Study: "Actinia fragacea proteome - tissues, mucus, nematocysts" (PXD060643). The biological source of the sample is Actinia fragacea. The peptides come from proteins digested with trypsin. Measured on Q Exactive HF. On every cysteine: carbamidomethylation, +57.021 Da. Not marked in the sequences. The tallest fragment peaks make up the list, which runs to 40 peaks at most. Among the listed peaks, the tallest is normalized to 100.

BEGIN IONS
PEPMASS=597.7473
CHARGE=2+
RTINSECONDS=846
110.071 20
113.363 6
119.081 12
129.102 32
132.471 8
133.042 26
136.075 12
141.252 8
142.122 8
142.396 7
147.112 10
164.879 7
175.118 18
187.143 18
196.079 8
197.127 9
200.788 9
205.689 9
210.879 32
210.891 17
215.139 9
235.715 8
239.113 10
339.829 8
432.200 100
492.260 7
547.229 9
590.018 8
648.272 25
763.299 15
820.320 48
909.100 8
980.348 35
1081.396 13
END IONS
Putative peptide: ITCGDTDPCR
Estimated confidence: 0.99
Modified residues: only the fixed ones; Mass error: -0.4 ppm; Bonds covered: 6 of 9; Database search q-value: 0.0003; Protein: Phospholipase A2 (LOC116306936, A0A6P8J0E5); Measured neutral mass: 1193.480 Da
Labelled peaks: C(cam) immonium = 133.04 | y1 = 175.12 | a2 = 187.14 | b2-H2O = 197.13 | b2 = 215.14 | y3 = 432.20 | y4 = 547.23 | b6 = 648.27 | b7 = 763.30 | y7 = 820.32 | y8 = 980.35 | y9 = 1081.40